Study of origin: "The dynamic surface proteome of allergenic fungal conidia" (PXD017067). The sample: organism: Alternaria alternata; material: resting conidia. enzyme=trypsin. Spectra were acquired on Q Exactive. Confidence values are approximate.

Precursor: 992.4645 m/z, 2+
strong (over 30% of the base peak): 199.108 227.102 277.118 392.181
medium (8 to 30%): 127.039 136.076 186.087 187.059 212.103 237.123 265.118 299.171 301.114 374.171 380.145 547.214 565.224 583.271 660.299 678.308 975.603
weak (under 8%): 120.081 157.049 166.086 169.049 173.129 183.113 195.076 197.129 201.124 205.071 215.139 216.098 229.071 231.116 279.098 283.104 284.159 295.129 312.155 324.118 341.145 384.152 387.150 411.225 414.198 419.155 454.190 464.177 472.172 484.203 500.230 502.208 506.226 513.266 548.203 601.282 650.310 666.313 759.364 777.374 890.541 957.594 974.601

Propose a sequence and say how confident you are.
TYDGQIVGDDLTVTNPEF
Match probability: 99%
Next best: none close

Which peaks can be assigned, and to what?
120.08: imm. F
136.08: imm. Y
166.09: y1+
237.12: a2+
265.12: b2+
277.12: y2-H2O+
295.13: y2+
299.17: internal-GQI
301.11: internal-DGQ
341.15: internal-NPE
374.17: y3-H2O+
380.15: b3+
387.15: internal-VGDD
392.18: y3+
414.20: internal-DGQI
419.16: b4-H2O+
464.18: internal-YDGQ
506.23: y4+
547.21: b5-H2O+
548.20: b5-NH3+
565.22: b5+
650.31: a6+
660.30: b6-H2O+
678.31: b6+
759.36: b7-H2O+
777.37: b7+